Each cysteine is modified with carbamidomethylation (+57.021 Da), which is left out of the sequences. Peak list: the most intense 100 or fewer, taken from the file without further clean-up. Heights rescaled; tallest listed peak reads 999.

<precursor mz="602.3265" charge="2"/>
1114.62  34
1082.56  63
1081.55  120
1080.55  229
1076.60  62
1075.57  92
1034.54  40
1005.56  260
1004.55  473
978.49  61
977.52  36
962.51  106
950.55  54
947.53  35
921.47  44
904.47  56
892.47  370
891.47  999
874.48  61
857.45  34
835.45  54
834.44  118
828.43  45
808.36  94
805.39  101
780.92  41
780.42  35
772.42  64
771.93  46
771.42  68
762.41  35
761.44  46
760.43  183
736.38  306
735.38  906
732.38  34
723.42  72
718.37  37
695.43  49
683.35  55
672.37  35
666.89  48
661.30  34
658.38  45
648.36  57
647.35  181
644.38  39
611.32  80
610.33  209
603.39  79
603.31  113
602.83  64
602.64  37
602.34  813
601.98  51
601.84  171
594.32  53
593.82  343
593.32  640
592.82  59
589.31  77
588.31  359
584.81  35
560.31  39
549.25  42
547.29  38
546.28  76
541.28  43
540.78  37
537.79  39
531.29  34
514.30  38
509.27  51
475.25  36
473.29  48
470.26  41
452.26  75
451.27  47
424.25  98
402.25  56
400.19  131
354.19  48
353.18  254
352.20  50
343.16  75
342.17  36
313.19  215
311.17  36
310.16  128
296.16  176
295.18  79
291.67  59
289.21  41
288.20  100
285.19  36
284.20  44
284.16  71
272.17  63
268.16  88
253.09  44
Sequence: QAIGVFGENLR (0.99)
Calculated monoisotopic mass: 1202.6408 Da
Share of listed intensity explained: 52%
Backbone bonds with an ion: 9 of 10
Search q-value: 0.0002
Order not fixed by the main ion series: L10-R11
Identified fragments:
285.19,a3
288.20,y2
289.21,y2 isotope
295.18,b3-H2O
296.16,b3-NH3
313.19,b3
352.20,b4-H2O
353.18,b4-NH3
354.19,b4-NH3 isotope
402.25,y3
451.27,b5-H2O
531.29,y4
588.31,y5
589.31,y5 isotope
593.32,p-H2O++
593.82,p-H2O++ isotope
594.32,p-H2O++ 2nd isotope
735.38,y6
736.38,y6 isotope
834.44,y7
835.45,y7 isotope
891.47,y8
892.47,y8 isotope
1004.55,y9
1005.56,y9 isotope
1075.57,y10
Likely also present: AGLAMLSSGIQR (2+), giving y4 473.29, y5 560.31, y6 647.35, y7 760.43, y9 962.51

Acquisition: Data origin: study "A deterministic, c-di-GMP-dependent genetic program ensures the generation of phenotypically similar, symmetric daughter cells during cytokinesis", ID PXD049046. Taxonomy: Myxococcus xanthus. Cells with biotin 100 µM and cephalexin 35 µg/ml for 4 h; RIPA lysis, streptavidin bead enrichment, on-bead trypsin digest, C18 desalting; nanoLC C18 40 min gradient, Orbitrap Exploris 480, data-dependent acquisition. Enzymatic digestion was performed using trypsin. MS instrument: Orbitrap Exploris 480 | fragmentation: HCD.